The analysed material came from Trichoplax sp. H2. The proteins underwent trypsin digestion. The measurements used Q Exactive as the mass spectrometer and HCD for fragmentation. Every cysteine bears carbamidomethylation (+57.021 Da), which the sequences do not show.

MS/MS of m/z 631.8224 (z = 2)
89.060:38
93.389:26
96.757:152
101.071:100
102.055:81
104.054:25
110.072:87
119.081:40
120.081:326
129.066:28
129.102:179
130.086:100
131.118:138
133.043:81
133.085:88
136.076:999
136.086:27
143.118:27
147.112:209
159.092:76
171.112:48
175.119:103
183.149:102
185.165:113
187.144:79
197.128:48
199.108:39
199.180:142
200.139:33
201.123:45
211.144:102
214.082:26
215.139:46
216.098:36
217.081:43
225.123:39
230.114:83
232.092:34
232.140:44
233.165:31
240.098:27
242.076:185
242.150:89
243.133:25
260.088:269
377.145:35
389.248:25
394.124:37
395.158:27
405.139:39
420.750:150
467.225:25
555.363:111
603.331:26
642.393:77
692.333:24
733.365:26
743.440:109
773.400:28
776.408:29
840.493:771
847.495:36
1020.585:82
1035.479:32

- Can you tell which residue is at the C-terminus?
  R = arginine.

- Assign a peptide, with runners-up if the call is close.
  DGSYPTSPLLGR
ID confidence: very strong

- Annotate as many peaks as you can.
  y1+ +R (175.12) | y2+ +G (232.14) | y5+ +PLL (555.36) | y6+ +S (642.39) | y7+ +T (743.44) | y8+ +P (840.49) | y8++ (420.75) | b3+ +DGS (260.09) | b3-H2O+ (242.08) | b4-H2O+ (405.14) | a3+ (232.09) | internal-LG-CO (143.12) | internal-LG (171.11) | internal-PL-CO (183.15) | internal-PT (199.11) | internal-PL (211.14) | imm(Y) (136.08)